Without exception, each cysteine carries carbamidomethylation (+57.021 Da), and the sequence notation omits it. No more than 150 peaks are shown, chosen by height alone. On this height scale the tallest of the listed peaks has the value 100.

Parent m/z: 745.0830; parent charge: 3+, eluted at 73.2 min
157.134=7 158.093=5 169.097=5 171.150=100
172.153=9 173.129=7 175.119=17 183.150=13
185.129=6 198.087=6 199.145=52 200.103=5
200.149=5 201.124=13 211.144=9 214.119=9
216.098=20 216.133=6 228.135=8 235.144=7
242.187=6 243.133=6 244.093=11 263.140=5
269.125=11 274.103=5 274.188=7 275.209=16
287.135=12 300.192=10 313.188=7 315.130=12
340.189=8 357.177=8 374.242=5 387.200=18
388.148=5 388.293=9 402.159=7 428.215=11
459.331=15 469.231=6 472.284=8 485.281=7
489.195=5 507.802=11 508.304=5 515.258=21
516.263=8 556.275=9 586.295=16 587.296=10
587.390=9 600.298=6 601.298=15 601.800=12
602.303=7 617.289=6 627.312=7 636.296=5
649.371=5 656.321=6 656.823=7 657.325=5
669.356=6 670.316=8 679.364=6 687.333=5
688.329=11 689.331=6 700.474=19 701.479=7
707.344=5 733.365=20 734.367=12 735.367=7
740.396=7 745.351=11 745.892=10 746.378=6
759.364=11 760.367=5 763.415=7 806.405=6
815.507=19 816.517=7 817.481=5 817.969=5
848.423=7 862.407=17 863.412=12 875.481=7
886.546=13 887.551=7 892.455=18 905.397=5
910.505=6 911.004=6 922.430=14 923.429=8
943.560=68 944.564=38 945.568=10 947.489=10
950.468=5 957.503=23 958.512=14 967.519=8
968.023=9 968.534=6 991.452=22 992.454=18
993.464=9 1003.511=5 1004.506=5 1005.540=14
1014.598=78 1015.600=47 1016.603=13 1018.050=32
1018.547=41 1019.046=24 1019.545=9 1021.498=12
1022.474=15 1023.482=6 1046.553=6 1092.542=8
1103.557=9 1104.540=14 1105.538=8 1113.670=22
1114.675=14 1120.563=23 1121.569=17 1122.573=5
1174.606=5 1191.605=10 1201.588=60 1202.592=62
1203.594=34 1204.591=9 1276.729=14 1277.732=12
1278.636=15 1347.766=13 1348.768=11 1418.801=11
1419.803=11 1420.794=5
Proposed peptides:
1. VVTNADSKAAYVAGADLQALKK (almost certain)
Modifications: none | Elemental formula: C98H165N27O32 | Bonds covered: 18 of 21 | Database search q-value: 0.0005 | Residues the ladder does not order: A5-D6
Fragment matches:
157.134	AL-28 internal
171.150	a2
172.153	a2 isotope
173.129	VT-28 internal
185.129	AL internal
198.087	TN-18 internal
199.145	b2
200.103	QA internal
200.149	b2 isotope
201.124	VT internal
216.098	TN internal
216.133	SK internal
228.135	VAG internal
235.144	YV-28 internal
242.187	LK internal
244.093	GAD internal
263.140	YV internal
269.125	TNA-18 internal
274.103	ADS internal
275.209	y2
287.135	TNA internal
300.192	b3
313.188	LQA internal
315.130	AGAD internal
357.177	DLQ internal
388.148	NADS internal
388.293	y3
428.215	ADLQ internal
459.331	y4
472.284	y9^2
507.802	y10^2
508.304	y10^2 isotope
587.390	y5
600.298	b6
687.333	b7
700.474	y6
701.479	y6 isotope
815.507	y7
816.517	y7 isotope
886.546	y8
887.551	y8 isotope
910.505	y18^2
911.004	y18^2 isotope
943.560	y9
944.564	y9 isotope
945.568	y9 2nd isotope
957.503	b10
958.512	b10 isotope
967.519	y19^2
968.023	y19^2 isotope
1014.598	y10
1015.600	y10 isotope
1016.603	y10 2nd isotope
1018.050	y20^2
1018.547	y20^2 isotope
1019.046	y20^2 2nd isotope
1019.545	y20^2 3rd isotope
1113.670	y11
1114.675	y11 isotope
1120.563	b11
1121.569	b11 isotope
1122.573	b11 2nd isotope
1276.729	y12
1277.732	y12 isotope
1347.766	y13
1348.768	y13 isotope
1418.801	y14
1419.803	y14 isotope
1420.794	y14 2nd isotope

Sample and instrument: The proteins underwent trypsin digestion. Tandem mass spectra were obtained on Q Exactive.